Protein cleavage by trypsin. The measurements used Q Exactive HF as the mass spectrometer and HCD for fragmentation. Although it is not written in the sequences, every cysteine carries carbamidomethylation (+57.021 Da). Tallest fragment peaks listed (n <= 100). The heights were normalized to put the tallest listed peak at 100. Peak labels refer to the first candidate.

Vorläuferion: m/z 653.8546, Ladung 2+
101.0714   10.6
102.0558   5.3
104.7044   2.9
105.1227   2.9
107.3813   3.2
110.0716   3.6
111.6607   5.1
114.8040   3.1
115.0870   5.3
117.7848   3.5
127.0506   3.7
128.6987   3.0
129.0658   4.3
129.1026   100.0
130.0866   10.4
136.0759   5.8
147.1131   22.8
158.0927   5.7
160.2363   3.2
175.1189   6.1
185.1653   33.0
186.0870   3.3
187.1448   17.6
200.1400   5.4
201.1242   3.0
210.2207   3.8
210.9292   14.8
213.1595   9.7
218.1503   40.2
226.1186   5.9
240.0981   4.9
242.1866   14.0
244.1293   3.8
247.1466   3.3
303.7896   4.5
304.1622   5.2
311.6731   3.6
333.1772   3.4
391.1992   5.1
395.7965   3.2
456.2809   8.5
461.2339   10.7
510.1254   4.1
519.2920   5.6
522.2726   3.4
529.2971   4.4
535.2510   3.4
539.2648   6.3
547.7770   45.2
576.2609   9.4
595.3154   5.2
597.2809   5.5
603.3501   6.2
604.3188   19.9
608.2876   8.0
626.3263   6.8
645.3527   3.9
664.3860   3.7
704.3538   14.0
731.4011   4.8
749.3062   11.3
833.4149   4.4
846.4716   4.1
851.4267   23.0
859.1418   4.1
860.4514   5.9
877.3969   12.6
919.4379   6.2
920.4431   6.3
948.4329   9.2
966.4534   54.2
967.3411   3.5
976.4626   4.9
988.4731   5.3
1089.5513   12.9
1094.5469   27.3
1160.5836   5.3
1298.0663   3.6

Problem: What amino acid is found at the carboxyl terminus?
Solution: Lysine, written K.

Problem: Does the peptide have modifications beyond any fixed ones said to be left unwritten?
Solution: No, none to report.

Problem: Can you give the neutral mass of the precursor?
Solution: 1305.695 Da, where the mass equals 2 times (m/z − 1.00728).

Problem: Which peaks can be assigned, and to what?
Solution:
101.0714 imm(Q)
129.1026 y1-H2O
130.0866 y1-NH3
147.1131 y1
185.1653 a2
200.1400 y2-H2O
201.1242 y2-NH3
213.1595 b2
218.1503 y2
242.1866 int. LK
244.1293 int. KD
333.1772 y3
391.1992 int. KDF
456.2809 b4
461.2339 y4
519.2920 int. KDFK
539.2648 y9-NH3 2+
547.7770 y9 2+
576.2609 y5
595.3154 y10-H2O 2+
603.3501 b5
604.3188 y10 2+
704.3538 y6
833.4149 y7-H2O
846.4716 b7
851.4267 y7
948.4329 y8-H2O
966.4534 y8
1089.5513 b9
1094.5469 y9
1160.5836 b10

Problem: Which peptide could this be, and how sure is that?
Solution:
1) VLKDFKDQDAK (99%)

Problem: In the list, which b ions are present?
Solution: b2, b4, b5, b7, b9 and b10.